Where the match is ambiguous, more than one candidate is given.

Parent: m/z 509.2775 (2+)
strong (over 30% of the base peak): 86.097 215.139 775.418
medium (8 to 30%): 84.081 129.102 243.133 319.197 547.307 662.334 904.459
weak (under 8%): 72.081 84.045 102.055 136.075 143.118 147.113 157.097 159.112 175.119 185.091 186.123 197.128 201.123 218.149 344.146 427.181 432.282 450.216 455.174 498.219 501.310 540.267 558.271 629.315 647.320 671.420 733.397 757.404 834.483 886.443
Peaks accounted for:
Imm-E-H2O: 84.05
Imm-K-NH3: 84.08
Imm-L/I: 86.10
Imm-E: 102.06
y1-H2O: 129.10
y1: 147.11
y2-NH3: 201.12
a2: 215.14
y2: 218.15
b2: 243.13
y3: 319.20
int(LDD): 344.15
y4: 432.28
y5: 547.31
y6: 662.33
y7-H2O: 757.40
y7: 775.42
y8-H2O: 886.44
y8: 904.46
First choice: LELDDLTAK
Confidence in the match: weak, 50%
Close rivals: IELDDLTAK (weak, 50%)
Precursor neutral mass: 1016.540 Da

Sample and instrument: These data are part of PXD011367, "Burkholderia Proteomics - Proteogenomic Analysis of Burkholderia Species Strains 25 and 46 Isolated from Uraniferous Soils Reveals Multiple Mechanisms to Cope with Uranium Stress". Sample: Burkholderia sp. H5.7(2011). Conditions of this sample: strain: SRS-46; genome: SAMN08567954; material: cells; treatment: untreated (no uranium); dose: 0 µM uranium; time: 1 day; medium: 4 M medium with 0.04% yeast extract. Cleavage enzyme: trypsin. Which instrument? Q Exactive.